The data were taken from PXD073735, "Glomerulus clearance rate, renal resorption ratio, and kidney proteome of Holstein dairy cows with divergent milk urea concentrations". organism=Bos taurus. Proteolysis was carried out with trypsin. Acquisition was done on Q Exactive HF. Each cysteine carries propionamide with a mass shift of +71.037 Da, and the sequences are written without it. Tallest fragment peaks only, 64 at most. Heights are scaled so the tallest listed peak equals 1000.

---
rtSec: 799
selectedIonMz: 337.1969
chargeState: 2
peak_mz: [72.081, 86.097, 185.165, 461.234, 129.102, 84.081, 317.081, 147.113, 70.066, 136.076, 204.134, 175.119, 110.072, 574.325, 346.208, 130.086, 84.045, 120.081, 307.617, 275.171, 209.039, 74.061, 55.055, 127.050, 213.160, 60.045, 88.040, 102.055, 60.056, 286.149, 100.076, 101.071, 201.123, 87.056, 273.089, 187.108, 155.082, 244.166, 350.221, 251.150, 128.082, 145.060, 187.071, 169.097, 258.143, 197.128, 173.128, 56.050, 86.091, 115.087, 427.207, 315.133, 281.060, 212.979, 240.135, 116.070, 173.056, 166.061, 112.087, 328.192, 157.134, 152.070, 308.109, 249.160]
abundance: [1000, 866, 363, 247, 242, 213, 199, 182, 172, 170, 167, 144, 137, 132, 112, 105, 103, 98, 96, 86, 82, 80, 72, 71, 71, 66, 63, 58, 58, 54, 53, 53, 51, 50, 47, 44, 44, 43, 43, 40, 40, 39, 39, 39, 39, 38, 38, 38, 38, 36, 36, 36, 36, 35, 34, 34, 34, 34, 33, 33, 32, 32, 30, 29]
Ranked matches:
1) VLDAAGK	99%
Modifications: none
Molecular formula: C29H52N8O10
Matched intensity: 59%
Cleavages seen: 6 of 6
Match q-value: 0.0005
Protein match: Dihydropyrimidinase (DPYS, E1BFN6)
Location: 88-94
Measured neutral mass: 672.379 Da
Order not fixed by the main ion series: none
Fragment matches:
m/z 72.08: Imm-V
m/z 86.10: Imm-L/I
m/z 185.17: a2
m/z 461.23: y5
m/z 129.10: y1-H2O
m/z 84.08: Imm-K-NH3
m/z 147.11: y1
m/z 204.13: y2
m/z 574.33: y6
m/z 346.21: y4
m/z 130.09: y1-NH3
m/z 275.17: y3
m/z 213.16: b2
m/z 88.04: Imm-D
m/z 187.11: y2-NH3
m/z 187.07: int(DA)
m/z 258.14: y3-NH3
m/z 315.13: int(DAAG)
m/z 328.19: b3